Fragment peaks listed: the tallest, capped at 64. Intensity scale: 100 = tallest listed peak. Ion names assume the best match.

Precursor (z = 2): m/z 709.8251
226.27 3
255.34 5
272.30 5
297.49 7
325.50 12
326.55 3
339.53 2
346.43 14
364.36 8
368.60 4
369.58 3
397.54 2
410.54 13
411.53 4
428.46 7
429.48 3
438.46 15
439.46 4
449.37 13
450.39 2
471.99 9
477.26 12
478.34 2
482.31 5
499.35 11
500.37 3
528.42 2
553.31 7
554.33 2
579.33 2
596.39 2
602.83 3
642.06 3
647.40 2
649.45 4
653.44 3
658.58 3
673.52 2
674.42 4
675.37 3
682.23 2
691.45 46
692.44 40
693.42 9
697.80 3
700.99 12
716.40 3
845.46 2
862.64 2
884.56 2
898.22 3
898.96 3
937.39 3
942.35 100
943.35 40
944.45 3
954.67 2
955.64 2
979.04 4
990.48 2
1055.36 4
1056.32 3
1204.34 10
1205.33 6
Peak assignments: 482.31 (y_4) | 553.31 (y_5) | 716.40 (y_6) | 845.46 (y_7) | 942.35 (y_8) | 471.99 (y_8²⁺) | 528.42 (y_9²⁺) | 1204.34 (y_10) | 602.83 (y_10²⁺) | 653.44 (y_11²⁺) | 364.36 (b_3) | 477.26 (b_4) | 937.39 (b_8) | 449.37 (a_4) | 700.99 (parent-H2O²⁺) | 478.34 (b_4 M+1) | 554.33 (y_5 M+1) | 943.35 (y_8 M+1) | 1205.33 (y_10 M+1)
Plausible peptides:
1. LTC(mmts)LPEYAYGSR	0.99
Chemical formula: C62H95N15O19S2 | Mass error: -1.0 ppm | Intensity explained: 47% | Protein: peptidylprolyl isomerase (BEMITA_LOCUS3226, A0A9P0C9I0) | Location: 91-102 | Protein's organism: Bemisia tabaci | Measured neutral mass: 1417.636 Da | Order not shown by the fragments: Y9-R12

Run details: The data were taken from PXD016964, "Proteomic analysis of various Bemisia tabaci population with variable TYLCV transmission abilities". The specimen is from Bemisia tabaci. Whole-body proteomes of nine laboratory-reared whitefly populations from two cryptic species (MEAM1 and MED) differing in their ability to transmit Tomato yellow leaf curl virus were compared. The aim was to find insect and bacterial symbiont proteins associated with efficient virus transmission, with three biological and three technical replicates per population. Recorded for this sample: material: whole adult insects; medium: cotton seedlings. For digestion, trypsin was used. For these measurements the instrument was LTQ Orbitrap Velos. Fragment masses are of low resolution, good to about 0.5 m/z.